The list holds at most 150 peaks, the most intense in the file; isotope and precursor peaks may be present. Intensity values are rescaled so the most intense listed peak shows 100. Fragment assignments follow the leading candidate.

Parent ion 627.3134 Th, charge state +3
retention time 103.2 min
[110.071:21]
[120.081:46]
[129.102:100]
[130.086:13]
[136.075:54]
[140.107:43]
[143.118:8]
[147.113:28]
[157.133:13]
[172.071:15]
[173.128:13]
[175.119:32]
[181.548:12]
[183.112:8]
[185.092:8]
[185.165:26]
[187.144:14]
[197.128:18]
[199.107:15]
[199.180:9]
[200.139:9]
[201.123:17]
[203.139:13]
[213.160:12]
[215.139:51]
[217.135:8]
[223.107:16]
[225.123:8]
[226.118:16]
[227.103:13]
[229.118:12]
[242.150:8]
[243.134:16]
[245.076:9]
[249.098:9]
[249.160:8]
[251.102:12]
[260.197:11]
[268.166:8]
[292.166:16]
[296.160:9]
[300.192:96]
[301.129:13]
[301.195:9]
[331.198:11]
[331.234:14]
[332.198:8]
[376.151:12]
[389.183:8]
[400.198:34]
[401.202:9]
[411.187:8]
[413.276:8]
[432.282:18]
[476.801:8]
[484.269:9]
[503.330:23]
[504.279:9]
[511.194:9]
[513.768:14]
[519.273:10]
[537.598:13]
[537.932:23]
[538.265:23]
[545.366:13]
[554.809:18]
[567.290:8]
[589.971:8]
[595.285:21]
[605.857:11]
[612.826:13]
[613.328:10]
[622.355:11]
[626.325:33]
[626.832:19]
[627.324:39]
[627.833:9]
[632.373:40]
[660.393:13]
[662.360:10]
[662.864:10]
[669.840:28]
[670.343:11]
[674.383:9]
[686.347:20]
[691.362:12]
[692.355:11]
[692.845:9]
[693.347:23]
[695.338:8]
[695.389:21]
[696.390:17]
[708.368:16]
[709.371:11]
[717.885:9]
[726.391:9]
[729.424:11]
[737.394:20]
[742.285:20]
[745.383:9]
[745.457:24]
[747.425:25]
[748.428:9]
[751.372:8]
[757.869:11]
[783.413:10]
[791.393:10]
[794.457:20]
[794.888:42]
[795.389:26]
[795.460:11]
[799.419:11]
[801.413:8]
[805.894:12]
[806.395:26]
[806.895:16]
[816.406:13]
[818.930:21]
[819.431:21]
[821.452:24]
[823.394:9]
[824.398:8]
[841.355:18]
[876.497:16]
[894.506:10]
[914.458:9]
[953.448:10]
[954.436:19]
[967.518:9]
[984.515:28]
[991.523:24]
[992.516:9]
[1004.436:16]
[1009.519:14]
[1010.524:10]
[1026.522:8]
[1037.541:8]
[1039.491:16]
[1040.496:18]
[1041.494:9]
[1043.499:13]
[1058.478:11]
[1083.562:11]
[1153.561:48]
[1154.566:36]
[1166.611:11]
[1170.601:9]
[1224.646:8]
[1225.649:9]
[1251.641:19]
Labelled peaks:
147.11,y1 +K
503.33,y4 +SIR
632.37,y5 +E
745.46,y6 +L
876.50,y7 +M
991.52,y8 +D
1251.64,y10 +PY
669.84,y11^2+ +S
751.37,y12^2+ +Y
794.89,y13^2+ +S
292.17,b2 +YK
1004.44,b8
129.10,y1-H2O
130.09,y1-NH3
200.14,y3-NH3^2+
136.08,immonium Y
670.34,y11^2+ isotope
795.39,y13^2+ isotope
Proposed peptide: YKSYSPYDMLESIRK, firm, 99%
Formula: C85H130N20O26S; Calculated mass: 1878.9186 Da; Bond coverage: 10 of 14; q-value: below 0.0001; Order taken from the database: Y1-K2, P6-Y7, S12-R14

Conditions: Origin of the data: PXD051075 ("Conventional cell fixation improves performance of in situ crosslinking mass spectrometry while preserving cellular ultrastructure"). The study covers Escherichia coli and Homo sapiens. Conditions of this sample: strain: A549; material: cells; treatment: no fixation; dose: 1 mM labeling reagent; time: 30 min labeling; medium: Ham's F-12K with 10% FBS. For digestion, trypsin was used. Fragmentation by HCD; spectra measured on Orbitrap Eclipse.